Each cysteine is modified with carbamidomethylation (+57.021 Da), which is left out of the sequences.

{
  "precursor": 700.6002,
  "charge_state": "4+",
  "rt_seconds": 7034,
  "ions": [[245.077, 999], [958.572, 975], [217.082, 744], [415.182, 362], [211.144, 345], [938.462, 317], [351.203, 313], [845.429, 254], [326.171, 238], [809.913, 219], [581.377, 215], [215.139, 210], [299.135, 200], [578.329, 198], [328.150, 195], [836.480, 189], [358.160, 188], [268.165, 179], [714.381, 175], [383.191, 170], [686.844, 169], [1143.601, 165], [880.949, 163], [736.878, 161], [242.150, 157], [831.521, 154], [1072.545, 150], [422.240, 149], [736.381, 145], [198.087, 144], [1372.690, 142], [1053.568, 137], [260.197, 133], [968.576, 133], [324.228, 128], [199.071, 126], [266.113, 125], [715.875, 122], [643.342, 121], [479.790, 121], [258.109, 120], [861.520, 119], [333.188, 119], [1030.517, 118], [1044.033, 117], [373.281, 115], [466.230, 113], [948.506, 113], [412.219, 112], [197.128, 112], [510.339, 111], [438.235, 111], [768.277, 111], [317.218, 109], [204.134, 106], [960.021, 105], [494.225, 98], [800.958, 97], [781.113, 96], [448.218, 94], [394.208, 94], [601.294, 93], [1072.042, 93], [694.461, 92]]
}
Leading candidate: DELGIEGPIDAAFVCEDHHIAHLIK
Match confidence: confident
Alternatives: -
Mods: only the fixed ones | Calculated mass: 2798.3698 Da | Precursor error: +0.7 ppm | Intensity explained: 48% | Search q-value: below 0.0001 | Precursor neutral mass: 2798.372 Da | Residues the ladder does not order: D1-E2, I5-E6, G7-I9, C15-D17, I24-K25
Annotated peaks: 217.082 [a2], 245.077 [b2], 258.109 [internal-DAA], 260.197 [y2], 268.165 [internal-GPI], 326.171 [internal-PID], 358.160 [b3], 373.281 [y3], 383.191 [internal-GPID], 415.182 [b4], 510.339 [y4], 581.377 [y5], 686.844 [y11 2+], 694.461 [y6], 736.381 [y12 2+], 736.878 [y12 2+ 13C], 809.913 [y13 2+], 831.521 [y7], 845.429 [y14 2+], 880.949 [y15 2+], 938.462 [y16 2+], 968.576 [y8], 1072.042 [y19 2+], 1072.545 [y19 2+ 13C], 1372.690 [y11]

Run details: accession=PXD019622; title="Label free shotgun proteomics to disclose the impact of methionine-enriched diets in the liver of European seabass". The sample comes from Dicentrarchus labrax. Sample conditions: material: liver; time: 85 days of feeding. Protease used: trypsin. Measurements were performed with Q Exactive as the instrument.